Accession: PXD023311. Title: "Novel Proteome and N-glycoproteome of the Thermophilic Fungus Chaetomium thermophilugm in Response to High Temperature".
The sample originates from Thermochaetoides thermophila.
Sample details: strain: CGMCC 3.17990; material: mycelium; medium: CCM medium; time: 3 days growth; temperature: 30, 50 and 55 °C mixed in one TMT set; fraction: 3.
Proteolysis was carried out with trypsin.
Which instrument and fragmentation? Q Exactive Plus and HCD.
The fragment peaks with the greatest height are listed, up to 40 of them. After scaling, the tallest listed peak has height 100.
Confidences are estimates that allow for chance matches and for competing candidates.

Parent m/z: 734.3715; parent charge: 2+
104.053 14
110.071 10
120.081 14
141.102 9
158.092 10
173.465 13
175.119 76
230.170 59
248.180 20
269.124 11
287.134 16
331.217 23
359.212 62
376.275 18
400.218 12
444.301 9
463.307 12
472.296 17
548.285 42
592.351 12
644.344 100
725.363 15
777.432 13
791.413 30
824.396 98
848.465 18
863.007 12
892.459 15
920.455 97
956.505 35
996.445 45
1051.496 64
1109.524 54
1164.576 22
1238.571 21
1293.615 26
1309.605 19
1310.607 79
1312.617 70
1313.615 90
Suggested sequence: (tmt)-EIGDFEMLER (99%)
Modifications: a TMT 6/10/11-plex tag on the N-terminus; Share of listed intensity explained: 67%; Bonds covered: 8 of 9; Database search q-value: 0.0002; From protein: Ubiquitin carboxyl-terminal hydrolase (CTHT_0067960, G0SGY0); Position in protein: 249-258; Organism: Chaetomium thermophilum; Measured neutral mass: 1466.728 Da; Order taken from the database: G3-D4
Ions assigned:
104.053 14 imm(M)
110.071 10 ?
120.081 14 imm(F)
141.102 9 ?
158.092 10 y1-NH3
173.465 13 ?
175.119 76 y1
230.170 59 cleaved tag
248.180 20 ?
269.124 11 ?
287.134 16 y2-NH3
331.217 23 a1
359.212 62 b1
376.275 18 ?
400.218 12 y3-NH3
444.301 9 a2
463.307 12 ?
472.296 17 b2
548.285 42 y4
592.351 12 ?
644.344 100 b4
725.363 15 precursor-H2O++
777.432 13 ?
791.413 30 b5
824.396 98 y6
848.465 18 ?
863.007 12 ?
892.459 15 a6
920.455 97 b6
956.505 35 ?
996.445 45 y8
1051.496 64 b7
1109.524 54 y9
1164.576 22 b8
1238.571 21 ?
1293.615 26 b9
1309.605 19 ?
1310.607 79 ?
1312.617 70 ?
1313.615 90 ?